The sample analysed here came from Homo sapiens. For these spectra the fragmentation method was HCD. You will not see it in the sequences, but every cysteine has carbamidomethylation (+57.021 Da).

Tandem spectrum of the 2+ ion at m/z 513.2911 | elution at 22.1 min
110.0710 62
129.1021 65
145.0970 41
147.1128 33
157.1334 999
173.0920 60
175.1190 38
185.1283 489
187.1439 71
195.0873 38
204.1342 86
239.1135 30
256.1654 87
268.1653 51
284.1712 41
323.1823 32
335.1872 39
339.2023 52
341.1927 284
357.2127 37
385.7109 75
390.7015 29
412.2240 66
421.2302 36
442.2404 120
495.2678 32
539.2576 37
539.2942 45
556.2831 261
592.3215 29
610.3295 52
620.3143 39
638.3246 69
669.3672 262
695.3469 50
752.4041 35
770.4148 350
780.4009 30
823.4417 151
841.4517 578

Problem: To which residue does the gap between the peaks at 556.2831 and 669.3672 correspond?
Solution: The step is 113.0841; leucine or isoleucine (L/I) has residue mass 113.0841 and matches it.

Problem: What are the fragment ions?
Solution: 147.1128 is y1, 204.1342 is y2, 341.1927 is y3, 442.2404 is y4, 556.2831 is y5, 669.3672 is y6, 335.1872 is y6^2+, 770.4148 is y7, 385.7109 is y7^2+, 841.4517 is y8, 421.2302 is y8^2+, 185.1283 is b2, 256.1654 is b3, 357.2127 is b4, 129.1021 is y1-H2O, 323.1823 is y3-H2O, 539.2576 is y5-NH3, 752.4041 is y7-H2O, 823.4417 is y8-H2O, 412.2240 is y8-H2O^2+, 339.2023 is b4-H2O, 157.1334 is a2, 145.0970 is internal AT-CO, 173.0920 is internal AT, 195.0873 is internal HG, 239.1135 is internal TH, 110.0710 is immonium H

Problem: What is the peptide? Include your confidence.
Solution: ALATLNTHGK
How sure: near certain

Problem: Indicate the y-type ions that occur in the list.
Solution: y1, y2, y3, y4, y5, y6, y7 and y8.

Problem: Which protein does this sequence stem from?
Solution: Stalled ribosome sensor GCN1 (GCN1, Q92616), residues 1280 to 1289.

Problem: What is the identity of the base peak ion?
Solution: The peak at m/z 157.1334 is a2: the first 2 residues (AL), charge 1+, minus CO.

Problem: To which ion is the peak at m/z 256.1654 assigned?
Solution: The annotation at m/z 256.1654 is b3, which stands for the first 3 residues (ALA), charge 1+.